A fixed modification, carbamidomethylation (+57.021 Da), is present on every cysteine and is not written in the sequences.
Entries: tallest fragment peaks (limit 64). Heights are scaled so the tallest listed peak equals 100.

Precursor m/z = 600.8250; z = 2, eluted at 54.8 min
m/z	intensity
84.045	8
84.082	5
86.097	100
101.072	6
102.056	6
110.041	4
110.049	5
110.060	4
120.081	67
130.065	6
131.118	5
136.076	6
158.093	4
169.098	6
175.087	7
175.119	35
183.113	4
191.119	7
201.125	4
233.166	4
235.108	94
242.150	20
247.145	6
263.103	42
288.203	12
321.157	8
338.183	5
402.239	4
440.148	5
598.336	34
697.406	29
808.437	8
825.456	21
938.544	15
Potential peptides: {"DFLQVFIYR": "firm, 99%"}
Theoretical neutral mass: 1199.6339 Da
Error: +1.3 ppm
Backbone bonds with an ion: 6 of 8
Observed mass: 1199.635 Da
Residues the ladder does not order: D1-F2, F6-I7
Labelled peaks: 84.05 Q-NH3 immonium | 86.10 L/I immonium | 101.07 Q immonium | 120.08 F immonium | 136.08 Y immonium | 158.09 y1-NH3 | 175.12 y1 | 235.11 a2 | 242.15 int. LQ | 247.15 int. VF | 263.10 b2 | 321.16 y2-NH3 | 338.18 y2 | 598.34 y4 | 697.41 y5 | 808.44 y6-NH3 | 825.46 y6 | 938.54 y7

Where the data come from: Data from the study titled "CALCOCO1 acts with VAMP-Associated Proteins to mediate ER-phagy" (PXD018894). The origin of the sample is Homo sapiens. Sample conditions: strain: Flp-In T-REx HEK293; material: cell lysate; genotype: stable expression of EGFP-CALCOCO1; treatment: bait: EGFP-CALCOCO1; extract: GFP immunoprecipitate. Digestion: trypsin. MS2 spectra: HCD, acquired on Q Exactive.